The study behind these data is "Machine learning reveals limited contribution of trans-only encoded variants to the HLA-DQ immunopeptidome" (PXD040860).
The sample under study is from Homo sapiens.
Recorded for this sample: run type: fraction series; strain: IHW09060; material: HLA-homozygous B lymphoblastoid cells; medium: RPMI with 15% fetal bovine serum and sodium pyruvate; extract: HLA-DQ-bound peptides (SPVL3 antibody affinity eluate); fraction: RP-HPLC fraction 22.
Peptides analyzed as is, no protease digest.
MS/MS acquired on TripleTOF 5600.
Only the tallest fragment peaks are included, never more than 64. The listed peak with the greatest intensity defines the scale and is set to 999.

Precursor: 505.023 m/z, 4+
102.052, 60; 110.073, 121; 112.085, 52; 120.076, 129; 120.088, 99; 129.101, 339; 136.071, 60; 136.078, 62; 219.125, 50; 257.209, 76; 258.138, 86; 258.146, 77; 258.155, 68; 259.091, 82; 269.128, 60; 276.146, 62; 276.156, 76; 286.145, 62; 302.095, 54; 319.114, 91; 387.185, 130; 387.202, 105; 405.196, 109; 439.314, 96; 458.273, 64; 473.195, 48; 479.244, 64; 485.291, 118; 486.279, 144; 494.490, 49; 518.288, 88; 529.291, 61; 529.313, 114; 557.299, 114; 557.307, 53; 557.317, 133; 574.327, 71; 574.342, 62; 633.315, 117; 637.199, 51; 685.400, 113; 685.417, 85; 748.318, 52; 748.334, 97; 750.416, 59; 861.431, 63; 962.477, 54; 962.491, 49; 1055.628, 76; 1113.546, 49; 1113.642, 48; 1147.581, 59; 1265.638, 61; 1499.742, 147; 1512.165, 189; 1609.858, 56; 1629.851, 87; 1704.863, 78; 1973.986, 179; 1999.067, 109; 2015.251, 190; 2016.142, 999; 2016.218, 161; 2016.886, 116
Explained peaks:
ion	m/z
a1	102.052
immonium R-NH3	112.085
y1-H2O	129.101
y2-H2O	258.146
a2	258.155
b2-NH3	269.128
y2	276.156
b2	286.145
y3-H2O	387.185
b3	387.202
y3	405.196
a4	458.273
internal DDLE	473.195
b4	486.279
y4	518.288
a5	529.313
b5	557.307
y5	633.315
b6	685.400
y6	748.334
b13++	750.416
y7	861.431
y8	962.477
b9	1055.628
Best candidate: ERTVAKLEKTIDDLEEK
ID confidence: 99%
PTMs: none; Intensity explained: 33%; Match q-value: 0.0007; Organism: Homo sapiens; Order not fixed by the main ion series: E1-R2, L7-K9, E16-K17